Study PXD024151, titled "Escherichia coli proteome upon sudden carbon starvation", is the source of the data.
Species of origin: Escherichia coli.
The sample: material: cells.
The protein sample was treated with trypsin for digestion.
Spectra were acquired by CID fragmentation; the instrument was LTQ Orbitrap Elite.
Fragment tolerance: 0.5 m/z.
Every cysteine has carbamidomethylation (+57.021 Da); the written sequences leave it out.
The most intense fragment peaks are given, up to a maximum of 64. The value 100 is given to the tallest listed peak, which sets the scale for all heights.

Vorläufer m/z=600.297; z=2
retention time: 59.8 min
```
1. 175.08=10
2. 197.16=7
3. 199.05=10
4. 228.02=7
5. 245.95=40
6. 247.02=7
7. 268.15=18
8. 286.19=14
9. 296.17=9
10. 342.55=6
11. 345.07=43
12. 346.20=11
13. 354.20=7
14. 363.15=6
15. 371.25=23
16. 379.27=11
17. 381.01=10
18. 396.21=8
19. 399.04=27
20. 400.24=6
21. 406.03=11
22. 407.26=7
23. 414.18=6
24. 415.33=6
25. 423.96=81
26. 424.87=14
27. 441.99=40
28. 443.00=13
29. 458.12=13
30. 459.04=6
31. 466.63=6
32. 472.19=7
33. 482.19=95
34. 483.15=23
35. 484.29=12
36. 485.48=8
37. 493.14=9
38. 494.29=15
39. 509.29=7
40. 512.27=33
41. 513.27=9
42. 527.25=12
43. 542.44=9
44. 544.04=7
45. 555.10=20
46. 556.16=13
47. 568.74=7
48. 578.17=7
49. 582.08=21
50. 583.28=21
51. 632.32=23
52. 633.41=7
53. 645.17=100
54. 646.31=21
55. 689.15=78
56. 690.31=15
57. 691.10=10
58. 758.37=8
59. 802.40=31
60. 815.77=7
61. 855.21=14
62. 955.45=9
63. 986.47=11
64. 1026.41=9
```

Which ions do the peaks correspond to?
175.08 -> y1 +R, 245.95 -> y2 +A, 345.07 -> y3 +V, 482.19 -> y4 +H, 645.17 -> y5 +Y, 758.37 -> y6 +L, 441.99 -> b5, 555.10 -> b6 +L, 855.21 -> b8 +YH, 228.02 -> y2-H2O, 423.96 -> b5-H2O, 424.87 -> b5-H2O iso1, 443.00 -> b5 iso1, 483.15 -> y4 iso1, 646.31 -> y5 iso1

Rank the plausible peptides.
(-17.03)-QGDTGLYHVAR [99%]

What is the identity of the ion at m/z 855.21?
The ion b8 gives the peak at m/z 855.21; it corresponds to the first 8 residues (QGDTGLYH), charge 1+.

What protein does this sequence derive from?
tRNA-dihydrouridine(16) synthase (dusC, P33371), residues 262 to 272.